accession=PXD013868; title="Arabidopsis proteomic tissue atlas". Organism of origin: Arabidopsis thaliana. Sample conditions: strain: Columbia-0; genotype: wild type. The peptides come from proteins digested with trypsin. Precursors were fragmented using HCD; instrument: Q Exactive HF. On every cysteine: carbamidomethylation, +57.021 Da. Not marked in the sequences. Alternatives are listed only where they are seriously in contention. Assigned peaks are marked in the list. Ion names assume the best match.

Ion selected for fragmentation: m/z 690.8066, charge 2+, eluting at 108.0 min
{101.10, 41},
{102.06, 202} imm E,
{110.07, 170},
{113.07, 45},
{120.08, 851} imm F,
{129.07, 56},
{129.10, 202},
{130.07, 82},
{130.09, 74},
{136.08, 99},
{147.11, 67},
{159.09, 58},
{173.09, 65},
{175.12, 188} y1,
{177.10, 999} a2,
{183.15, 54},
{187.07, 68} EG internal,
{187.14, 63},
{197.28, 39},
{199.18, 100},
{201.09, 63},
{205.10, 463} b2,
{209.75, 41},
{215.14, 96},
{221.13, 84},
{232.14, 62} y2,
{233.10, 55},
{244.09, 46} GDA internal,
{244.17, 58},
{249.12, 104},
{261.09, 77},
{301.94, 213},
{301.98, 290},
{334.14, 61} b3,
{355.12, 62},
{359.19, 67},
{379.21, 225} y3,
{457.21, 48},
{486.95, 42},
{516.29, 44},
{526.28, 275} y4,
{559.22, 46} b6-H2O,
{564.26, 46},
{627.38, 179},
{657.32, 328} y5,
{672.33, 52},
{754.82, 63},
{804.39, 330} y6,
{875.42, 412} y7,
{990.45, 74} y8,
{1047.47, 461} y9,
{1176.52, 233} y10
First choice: GFEGDAFMFFGR (0.99)
Molecular formula: C65H85N15O17S
Mass error: +1.3 ppm
Intensity explained: 65%
Bond coverage: 10 of 11
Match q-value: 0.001
Stretches of unproven order: G1-F2